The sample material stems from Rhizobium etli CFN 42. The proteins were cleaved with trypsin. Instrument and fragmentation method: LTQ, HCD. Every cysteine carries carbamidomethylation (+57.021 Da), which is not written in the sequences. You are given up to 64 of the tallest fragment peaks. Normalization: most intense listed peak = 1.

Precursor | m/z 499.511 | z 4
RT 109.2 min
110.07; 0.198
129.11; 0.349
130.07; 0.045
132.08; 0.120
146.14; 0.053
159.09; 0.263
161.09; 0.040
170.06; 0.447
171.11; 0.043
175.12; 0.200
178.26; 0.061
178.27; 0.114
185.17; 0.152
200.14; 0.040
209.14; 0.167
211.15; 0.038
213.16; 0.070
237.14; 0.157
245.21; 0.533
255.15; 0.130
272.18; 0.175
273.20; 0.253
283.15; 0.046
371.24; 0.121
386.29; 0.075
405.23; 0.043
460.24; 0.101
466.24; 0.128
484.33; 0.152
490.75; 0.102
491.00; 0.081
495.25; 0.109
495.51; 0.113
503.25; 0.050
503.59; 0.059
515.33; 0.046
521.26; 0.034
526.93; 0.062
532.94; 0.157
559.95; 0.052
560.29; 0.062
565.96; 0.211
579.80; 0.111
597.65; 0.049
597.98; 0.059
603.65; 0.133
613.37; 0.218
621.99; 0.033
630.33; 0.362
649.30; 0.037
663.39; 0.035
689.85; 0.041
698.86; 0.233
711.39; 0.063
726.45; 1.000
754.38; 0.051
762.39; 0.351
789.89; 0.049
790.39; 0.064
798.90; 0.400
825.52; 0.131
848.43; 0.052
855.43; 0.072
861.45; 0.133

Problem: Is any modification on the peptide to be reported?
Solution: No, none.

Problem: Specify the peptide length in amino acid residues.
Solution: It has 15 residues.

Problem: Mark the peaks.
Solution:
175.12: y1+ +R
855.43: y6+
579.80: y8++ +FR
630.33: y9++ +T
698.86: y10++ +H
466.24: y10+++
798.90: y12++ +AE
532.94: y12+++
848.43: y13++ +V
565.96: y13+++
603.65: y14+++ +L
689.85: y10-H2O++
754.38: y11-H2O++
789.89: y12-H2O++
790.39: y12-NH3++
272.18: a2+
371.24: a3+
495.25: prec-NH3++++
405.23: internal-TFR
110.07: immonium H
159.09: immonium W
495.51: prec-NH3++++ M+1

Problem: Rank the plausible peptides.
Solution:
1. WLVAEHTFRPPWYHR (confidence 99%)

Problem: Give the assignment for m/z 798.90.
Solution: Identity of m/z 798.90: y12++ - the last 12 residues (AEHTFRPPWYHR), charge 2+.

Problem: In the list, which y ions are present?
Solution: y1, y6, y8, y9, y10, y12, y13 and y14.